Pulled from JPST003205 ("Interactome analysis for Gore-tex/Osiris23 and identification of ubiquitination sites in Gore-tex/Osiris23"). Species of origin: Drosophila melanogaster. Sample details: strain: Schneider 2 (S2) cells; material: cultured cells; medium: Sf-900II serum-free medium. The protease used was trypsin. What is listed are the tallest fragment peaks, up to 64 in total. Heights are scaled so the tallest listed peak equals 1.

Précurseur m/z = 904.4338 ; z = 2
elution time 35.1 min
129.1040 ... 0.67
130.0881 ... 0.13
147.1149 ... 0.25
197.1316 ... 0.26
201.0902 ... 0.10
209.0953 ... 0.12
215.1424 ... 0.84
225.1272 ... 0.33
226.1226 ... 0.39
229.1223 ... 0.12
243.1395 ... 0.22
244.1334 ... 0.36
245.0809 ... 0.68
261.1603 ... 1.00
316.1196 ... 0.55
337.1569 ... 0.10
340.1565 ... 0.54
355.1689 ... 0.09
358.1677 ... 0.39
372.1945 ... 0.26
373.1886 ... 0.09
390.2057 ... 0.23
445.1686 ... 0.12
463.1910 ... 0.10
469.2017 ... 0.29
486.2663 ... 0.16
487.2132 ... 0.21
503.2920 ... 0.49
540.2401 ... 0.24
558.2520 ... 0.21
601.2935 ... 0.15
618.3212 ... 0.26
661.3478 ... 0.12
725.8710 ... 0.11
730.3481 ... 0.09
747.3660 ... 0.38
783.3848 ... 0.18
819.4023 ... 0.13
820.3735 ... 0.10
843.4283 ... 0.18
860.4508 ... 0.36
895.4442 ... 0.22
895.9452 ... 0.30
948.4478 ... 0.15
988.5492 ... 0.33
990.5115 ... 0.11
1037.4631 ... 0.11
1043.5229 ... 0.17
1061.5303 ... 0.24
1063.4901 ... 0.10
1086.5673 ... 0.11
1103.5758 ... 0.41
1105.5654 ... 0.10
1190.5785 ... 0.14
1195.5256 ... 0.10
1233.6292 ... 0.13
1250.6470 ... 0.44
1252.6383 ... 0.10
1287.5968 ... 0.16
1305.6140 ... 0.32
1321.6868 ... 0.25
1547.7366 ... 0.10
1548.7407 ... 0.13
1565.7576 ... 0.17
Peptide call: ELDEAFDKIEDLENK [99%]
PTMs: none; Chemical formula: C78H122N18O31; Monoisotopic mass: 1806.8523 Da; Protein: Myosin heavy chain, non-muscle (zip, Q99323); Taxon: Drosophila melanogaster; Measured neutral mass: 1806.853 Da; Stretches of unproven order: E1-L2
Assigned peaks: 129.1040 = y1-H2O | 130.0881 = y1-NH3 | 147.1149 = y1 | 201.0902 = internal EA | 215.1424 = a2 | 225.1272 = b2-H2O | 229.1223 = internal LD | 243.1395 = b2 | 244.1334 = y2-NH3 | 245.0809 = internal DE | 261.1603 = y2 | 316.1196 = internal DEA | 340.1565 = b3-H2O | 358.1677 = b3 | 372.1945 = y3-H2O | 390.2057 = y3 | 463.1910 = internal DEAF | 469.2017 = b4-H2O | 486.2663 = y4-NH3 | 487.2132 = b4 | 503.2920 = y4 | 540.2401 = b5-H2O | 558.2520 = b5 | 601.2935 = y5-NH3 | 618.3212 = y5 | 661.3478 = y11++ | 725.8710 = y12++ | 747.3660 = y6 | 783.3848 = y13++ | 843.4283 = y7-NH3 | 860.4508 = y7 | 895.4442 = prec-H2O++ | 895.9452 = prec-H2O++ M+1 | 948.4478 = b8 | 988.5492 = y8 | 1043.5229 = b9-H2O | 1061.5303 = b9 | 1103.5758 = y9 | 1190.5785 = b10 | 1233.6292 = y10-NH3 | 1250.6470 = y10 | 1287.5968 = b11-H2O | 1305.6140 = b11 | 1321.6868 = y11 | 1547.7366 = b13 | 1548.7407 = y13-NH3 | 1565.7576 = y13